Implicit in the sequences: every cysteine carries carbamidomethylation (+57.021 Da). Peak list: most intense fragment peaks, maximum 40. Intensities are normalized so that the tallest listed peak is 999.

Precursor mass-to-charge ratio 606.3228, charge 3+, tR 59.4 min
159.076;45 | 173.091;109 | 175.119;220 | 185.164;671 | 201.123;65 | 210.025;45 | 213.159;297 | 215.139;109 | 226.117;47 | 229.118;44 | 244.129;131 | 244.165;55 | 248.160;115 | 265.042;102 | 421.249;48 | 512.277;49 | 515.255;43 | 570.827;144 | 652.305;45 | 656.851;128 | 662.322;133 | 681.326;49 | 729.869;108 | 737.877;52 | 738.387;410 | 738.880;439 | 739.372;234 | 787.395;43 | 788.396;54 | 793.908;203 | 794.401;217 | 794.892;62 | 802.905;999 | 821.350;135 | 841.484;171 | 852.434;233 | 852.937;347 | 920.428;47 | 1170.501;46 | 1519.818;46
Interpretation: IVEYGDRDEVLQRPK
Estimated probability: 0.90
Calculated mass: 1815.9479 Da
Precursor mass error: -0.7 ppm
Bond coverage: 6 of 14
From protein: Oligopeptide ABC transporter, ATP-binding protein (SPO1213, Q5LU45)
Location: 245-259
Organism: Ruegeria pomeroyi
Precursor neutral mass: 1815.947 Da
Residues whose order the peaks leave open: G5-D6, R7-R13, P14-K15
Labelled peaks: 802.905 y13++ | 185.164 a2 | 738.387 y12++ | 852.937 y14++ iso1 | 213.159 b2 | 852.434 y14++ | 794.401 y13-NH3++ | 793.908 y13-H2O++ | 570.827 y9++ | 656.851 y11++ | 729.869 y12-NH3++ | 201.123 internal VE-CO | 244.165 y2 | 229.118 internal VE | 787.395 b13++

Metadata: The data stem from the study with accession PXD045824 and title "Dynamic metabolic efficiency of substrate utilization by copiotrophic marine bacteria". The study covers Alteromonas macleodii and Ruegeria pomeroyi DSS-3. The sample: strain: DSS-3; material: cells; medium: acetate. The sample was digested using trypsin. The peptides were measured on Orbitrap Fusion.